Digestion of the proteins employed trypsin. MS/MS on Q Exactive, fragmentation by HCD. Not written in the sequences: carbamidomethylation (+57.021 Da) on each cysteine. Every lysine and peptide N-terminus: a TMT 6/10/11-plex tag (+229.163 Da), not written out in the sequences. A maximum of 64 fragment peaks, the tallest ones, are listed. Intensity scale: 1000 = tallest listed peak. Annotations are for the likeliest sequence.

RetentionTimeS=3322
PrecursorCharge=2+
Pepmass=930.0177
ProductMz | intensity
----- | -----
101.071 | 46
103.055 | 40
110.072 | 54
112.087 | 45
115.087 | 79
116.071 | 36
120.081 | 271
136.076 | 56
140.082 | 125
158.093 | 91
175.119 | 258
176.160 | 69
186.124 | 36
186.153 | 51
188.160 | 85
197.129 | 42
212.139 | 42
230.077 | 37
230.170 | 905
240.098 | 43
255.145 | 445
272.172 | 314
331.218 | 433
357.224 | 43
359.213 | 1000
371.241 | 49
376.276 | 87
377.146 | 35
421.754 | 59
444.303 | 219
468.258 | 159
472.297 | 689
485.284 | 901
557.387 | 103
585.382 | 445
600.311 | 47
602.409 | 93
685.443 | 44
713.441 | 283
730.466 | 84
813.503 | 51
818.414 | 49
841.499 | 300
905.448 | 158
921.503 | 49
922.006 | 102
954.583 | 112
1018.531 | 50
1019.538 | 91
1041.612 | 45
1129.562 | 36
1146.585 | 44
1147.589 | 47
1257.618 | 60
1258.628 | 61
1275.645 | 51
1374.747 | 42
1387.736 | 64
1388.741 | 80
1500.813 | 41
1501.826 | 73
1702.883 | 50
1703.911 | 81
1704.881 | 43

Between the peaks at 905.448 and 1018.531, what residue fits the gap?
The step is 113.083; leucine or isoleucine (L/I) has residue mass 113.084 and matches it.

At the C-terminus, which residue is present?
Arginine [R].

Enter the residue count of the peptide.
Its length is 14 residues.

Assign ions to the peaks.
175.119 -> y1, 272.172 -> y2, 371.241 -> y3, 485.284 -> y4, 600.311 -> y5, 818.414 -> y7, 905.448 -> y8, 1018.531 -> y9, 1146.585 -> y10, 1387.736 -> y12, 1500.813 -> y13, 359.213 -> b1, 472.297 -> b2, 585.382 -> b3, 713.441 -> b4, 841.499 -> b5, 954.583 -> b6, 1041.612 -> b7, 1374.747 -> b10, 158.093 -> y1-NH3, 255.145 -> y2-NH3, 468.258 -> y4-NH3, 1129.562 -> y10-NH3, 1257.618 -> y11-NH3, 331.218 -> a1, 444.303 -> a2, 557.387 -> a3, 685.443 -> a4, 813.503 -> a5, 921.503 -> precursor-NH3(2+), 197.129 -> internal VP, 230.077 -> internal DN, 377.146 -> internal FDN, 101.071 -> Imm-Q, 112.087 -> Imm-R-NH3, 120.081 -> Imm-F, 230.170 -> intact tag, 922.006 -> precursor-NH3(2+) isotope, 1147.589 -> y10 isotope, 1258.628 -> y11-NH3 isotope, 1388.741 -> y12 isotope, 1501.826 -> y13 isotope

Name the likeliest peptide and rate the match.
ELLQQISAFDNVPR (0.99)